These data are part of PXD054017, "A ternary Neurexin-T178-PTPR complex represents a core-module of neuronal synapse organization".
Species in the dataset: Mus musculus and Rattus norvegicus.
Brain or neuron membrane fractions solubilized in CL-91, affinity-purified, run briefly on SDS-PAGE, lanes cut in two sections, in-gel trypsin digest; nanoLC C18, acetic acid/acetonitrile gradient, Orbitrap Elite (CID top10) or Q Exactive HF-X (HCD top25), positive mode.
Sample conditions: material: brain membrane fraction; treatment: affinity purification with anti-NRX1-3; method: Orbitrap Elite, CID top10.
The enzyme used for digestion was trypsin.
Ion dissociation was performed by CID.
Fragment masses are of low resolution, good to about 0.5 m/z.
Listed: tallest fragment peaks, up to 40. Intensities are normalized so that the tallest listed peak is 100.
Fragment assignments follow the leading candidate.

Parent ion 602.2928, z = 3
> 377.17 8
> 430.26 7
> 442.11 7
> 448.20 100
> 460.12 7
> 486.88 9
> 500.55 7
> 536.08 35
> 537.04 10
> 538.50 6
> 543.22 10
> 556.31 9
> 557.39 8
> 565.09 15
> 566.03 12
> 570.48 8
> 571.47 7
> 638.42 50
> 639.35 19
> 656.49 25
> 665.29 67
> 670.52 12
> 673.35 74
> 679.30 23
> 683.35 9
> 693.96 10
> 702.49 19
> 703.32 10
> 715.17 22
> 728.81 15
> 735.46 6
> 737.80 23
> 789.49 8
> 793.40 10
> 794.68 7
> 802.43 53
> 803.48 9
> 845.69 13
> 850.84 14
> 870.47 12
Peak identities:
* 377.17 = y3 +TTR
* 448.20 = y4 +A
* 673.35 = y12(2+)
* 737.80 = y13(2+) +E
* 802.43 = y14(2+) +E
* 460.12 = b4
* 679.30 = b12(2+)
* 430.26 = y4-H2O
* 442.11 = b4-H2O
* 670.52 = b12-H2O(2+)
* 543.22 = y10(2+) or y5-H2O
* 715.17 = b13(2+) or y7
Putative IDs:
#1 NSEEPYKEID[-18.0106]GIATTR, probability 0.70
#2 NSEEPYKE[-18.0106]IDGIATTR, probability 0.15
Positional isomers that this scan does not fully resolve.
Measured neutral mass: 1803.857 Da